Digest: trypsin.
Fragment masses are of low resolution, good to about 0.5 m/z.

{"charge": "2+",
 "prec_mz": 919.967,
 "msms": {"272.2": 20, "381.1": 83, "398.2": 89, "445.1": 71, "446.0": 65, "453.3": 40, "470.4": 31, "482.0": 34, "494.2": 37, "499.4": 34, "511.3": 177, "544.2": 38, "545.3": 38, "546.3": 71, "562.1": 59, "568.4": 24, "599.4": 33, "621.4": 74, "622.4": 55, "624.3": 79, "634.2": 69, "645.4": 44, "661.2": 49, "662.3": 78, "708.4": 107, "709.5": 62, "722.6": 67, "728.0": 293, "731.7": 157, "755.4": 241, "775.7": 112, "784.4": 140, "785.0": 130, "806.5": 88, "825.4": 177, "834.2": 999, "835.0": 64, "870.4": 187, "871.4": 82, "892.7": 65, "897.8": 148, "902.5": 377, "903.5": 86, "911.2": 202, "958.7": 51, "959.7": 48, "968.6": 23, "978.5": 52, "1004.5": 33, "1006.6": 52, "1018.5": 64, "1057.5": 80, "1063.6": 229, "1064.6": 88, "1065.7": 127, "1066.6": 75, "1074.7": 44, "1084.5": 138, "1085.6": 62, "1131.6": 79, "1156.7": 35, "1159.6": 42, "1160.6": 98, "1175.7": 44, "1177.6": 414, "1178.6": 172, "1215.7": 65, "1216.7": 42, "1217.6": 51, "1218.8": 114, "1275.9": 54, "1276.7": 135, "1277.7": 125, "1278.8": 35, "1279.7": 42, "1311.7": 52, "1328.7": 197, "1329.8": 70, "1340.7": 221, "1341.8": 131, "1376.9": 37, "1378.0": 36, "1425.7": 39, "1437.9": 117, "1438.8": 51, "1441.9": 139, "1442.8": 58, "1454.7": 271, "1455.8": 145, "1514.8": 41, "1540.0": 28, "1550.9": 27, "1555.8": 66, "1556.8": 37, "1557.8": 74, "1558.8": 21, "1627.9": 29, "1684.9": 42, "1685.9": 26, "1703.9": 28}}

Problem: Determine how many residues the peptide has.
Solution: Length: 16 residues.

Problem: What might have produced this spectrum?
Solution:
1) GDVINYNGK(+8)DMILNEK(+8)	0.99

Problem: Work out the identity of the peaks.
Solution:
y3: 398.2
y4: 511.3
y5: 624.3
y6: 755.4
y7: 870.4
y8: 1006.6
y9: 1063.6
y10: 1177.6
y11: 1340.7
y12: 1454.7
y12²⁺: 728.0
y13²⁺: 784.4
y14²⁺: 834.2
b3: 272.2
b5: 499.4
b6: 662.3
b10: 1084.5
b11: 1215.7
b12: 1328.7
b13: 1441.9
b14: 1555.8
b15: 1684.9
y3-NH3: 381.1
y4-NH3: 494.2
y10-H2O: 1159.6
y10-NH3: 1160.6
y13-NH3: 1550.9
b6-NH3: 645.4
b12-NH3: 1311.7
precursor-H2O²⁺: 911.2
y7 iso1: 871.4
y9 iso1: 1064.6
b10 iso1: 1085.6
y10 iso1: 1178.6
b11 iso1: 1216.7
b12 iso1: 1329.8
y11 iso1: 1341.8
b13 iso1: 1442.8
y12 iso1: 1455.8
b14 iso1: 1556.8
b15 iso1: 1685.9

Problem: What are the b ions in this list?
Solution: b3, b5, b6, b10, b11, b12, b13, b14 and b15.